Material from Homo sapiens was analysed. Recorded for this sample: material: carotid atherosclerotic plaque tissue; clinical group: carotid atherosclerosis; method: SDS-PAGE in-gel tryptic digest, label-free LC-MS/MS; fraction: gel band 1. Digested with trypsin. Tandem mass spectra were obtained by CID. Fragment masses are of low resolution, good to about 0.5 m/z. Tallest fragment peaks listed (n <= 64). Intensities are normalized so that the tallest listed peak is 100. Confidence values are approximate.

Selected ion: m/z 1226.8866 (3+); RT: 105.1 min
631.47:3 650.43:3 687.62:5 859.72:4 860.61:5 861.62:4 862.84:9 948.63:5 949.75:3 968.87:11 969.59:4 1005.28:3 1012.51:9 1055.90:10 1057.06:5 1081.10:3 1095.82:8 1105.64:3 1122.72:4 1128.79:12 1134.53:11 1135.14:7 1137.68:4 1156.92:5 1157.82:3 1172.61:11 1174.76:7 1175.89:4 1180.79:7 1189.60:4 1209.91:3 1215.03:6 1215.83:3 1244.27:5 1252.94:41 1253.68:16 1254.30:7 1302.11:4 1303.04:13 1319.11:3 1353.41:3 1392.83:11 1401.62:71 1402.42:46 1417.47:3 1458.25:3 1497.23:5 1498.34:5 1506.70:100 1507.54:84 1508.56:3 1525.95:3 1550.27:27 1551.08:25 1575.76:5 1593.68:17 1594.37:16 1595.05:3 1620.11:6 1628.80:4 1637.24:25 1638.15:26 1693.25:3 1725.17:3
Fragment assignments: 948.63 -> y9 | 949.75 -> y9 M+1 | 968.87 -> y17++ or b19-H2O++ | 1012.51 -> y18++ | 1055.90 -> y19++ | 1128.79 -> y20-H2O++ or y32-H2O+++ | 1134.53 -> y32+++ | 1137.68 -> y20++ | 1174.76 -> b11 | 1175.89 -> b11 M+1 | 1252.94 -> y23++ | 1303.04 -> y24++ | 1392.83 -> y26-H2O++ | 1401.62 -> y26++ | 1458.25 -> y27++ | 1506.70 -> y28++ | 1550.27 -> y29++ | 1593.68 -> y30++ | 1637.24 -> y31++
Proposed sequence: NYQSSSPLPTVGSSYSSPDYSLQ[Deamidated]HFSSSPESQAR 90%
Molecular formula: C158H232N42O60
Precursor mass error: -0.4 ppm
Bonds covered: 13 of 33
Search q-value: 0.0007
From protein: Tensin-1 (TNS1, Q9HBL0)
Protein positions: 1234-1267
Residues the ladder does not order: N1-Y2, P9-T10, G12-S14, S17-F25, S26-R34